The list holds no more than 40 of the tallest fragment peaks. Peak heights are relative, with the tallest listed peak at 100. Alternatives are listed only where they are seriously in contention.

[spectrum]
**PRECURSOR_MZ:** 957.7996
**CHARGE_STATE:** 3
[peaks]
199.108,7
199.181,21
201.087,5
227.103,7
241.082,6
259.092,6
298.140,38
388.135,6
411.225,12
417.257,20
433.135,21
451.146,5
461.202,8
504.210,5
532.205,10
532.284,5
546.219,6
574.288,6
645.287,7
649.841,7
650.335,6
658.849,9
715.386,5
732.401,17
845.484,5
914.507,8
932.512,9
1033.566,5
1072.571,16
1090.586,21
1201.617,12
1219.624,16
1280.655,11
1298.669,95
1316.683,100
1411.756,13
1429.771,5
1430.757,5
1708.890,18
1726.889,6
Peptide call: LIDDYGVEEEPAE[Dehydrated]LPEGTSLTVDNKR
Confidence: speculative
Could also be: LIDDYGVEEEPAELPE[Dehydrated]GTSLTVDNKR (speculative); LID[Dehydrated]DYGVEEEPAELPEGTSLTVDNKR (speculative); LIDD[Dehydrated]YGVEEEPAELPEGTSLTVDNKR (speculative)
Same sequence; the site is what is uncertain.
Measured neutral mass: 2870.377 Da
Fragment annotation (top candidate): internal-EP-CO at 199.11; a2 at 199.18; internal-EP at 227.10; internal-EE-H2O at 241.08; internal-EE at 259.09; internal-EPA at 298.14; internal-EEE at 388.14; y3 at 417.26; internal-DDYG at 451.15; y4 at 532.28; y12-H2O^2 at 649.84; y12-NH3^2 at 650.34; y12^2 at 658.85; y13^2 at 715.39; y6 at 732.40; y7 at 845.48; y8-H2O at 914.51; y8 at 932.51; y9 at 1033.57; y10-H2O at 1072.57; y10 at 1090.59; y11-H2O at 1201.62; y11 at 1219.62; y12-H2O at 1298.67; y12 at 1316.68; y13-H2O at 1411.76; y13 at 1429.77; y16 at 1708.89

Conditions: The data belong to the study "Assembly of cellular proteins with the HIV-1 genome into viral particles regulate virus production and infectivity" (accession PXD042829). The sample is from Homo sapiens. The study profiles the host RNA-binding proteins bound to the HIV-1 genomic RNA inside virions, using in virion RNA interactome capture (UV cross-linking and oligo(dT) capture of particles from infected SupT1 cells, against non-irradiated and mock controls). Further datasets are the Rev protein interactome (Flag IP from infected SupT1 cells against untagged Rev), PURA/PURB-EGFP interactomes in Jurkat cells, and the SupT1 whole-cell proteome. The sample: strain: Jurkat Flp-In T-REx; material: GFP-trap immunoprecipitate from cell lysate. Cleavage enzyme: trypsin. Data acquired on Q Exactive. Charge deconvolution was applied to those fragments whose charge was readable.